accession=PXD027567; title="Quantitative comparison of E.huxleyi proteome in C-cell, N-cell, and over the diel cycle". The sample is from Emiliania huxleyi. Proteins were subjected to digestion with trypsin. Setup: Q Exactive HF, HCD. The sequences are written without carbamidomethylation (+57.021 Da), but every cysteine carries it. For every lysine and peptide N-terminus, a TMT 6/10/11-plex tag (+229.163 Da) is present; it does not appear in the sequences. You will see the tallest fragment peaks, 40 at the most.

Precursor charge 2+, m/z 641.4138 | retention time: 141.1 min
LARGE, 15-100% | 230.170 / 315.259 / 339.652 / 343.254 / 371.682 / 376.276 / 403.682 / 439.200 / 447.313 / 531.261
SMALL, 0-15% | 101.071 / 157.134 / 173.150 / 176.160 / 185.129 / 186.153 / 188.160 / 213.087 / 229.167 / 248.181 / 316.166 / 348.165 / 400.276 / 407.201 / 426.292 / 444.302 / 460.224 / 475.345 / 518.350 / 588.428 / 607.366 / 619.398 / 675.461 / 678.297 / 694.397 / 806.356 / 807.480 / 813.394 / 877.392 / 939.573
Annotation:
376.276 y1 +K
475.345 y2 +V
588.428 y3 +L
675.461 y4 +S
939.573 y6 +TY
343.254 b1 +L
444.302 b2 +T
607.366 b3 +Y
694.397 b4 +S
807.480 b5 +L
426.292 b2-H2O
315.259 a1
230.170 tag ion
Ranked matches:
1. LTYSLVK	99%
Modifications: only the fixed ones
Chemical formula: C55[13C]8H106N10[15N]2O15
Calculated monoisotopic mass: 1280.8110 Da
Mass error: +1.6 ppm
Share of listed intensity explained: 46%
Backbone bonds with an ion: 6 of 6
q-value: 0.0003
Precursor neutral mass: 1280.813 Da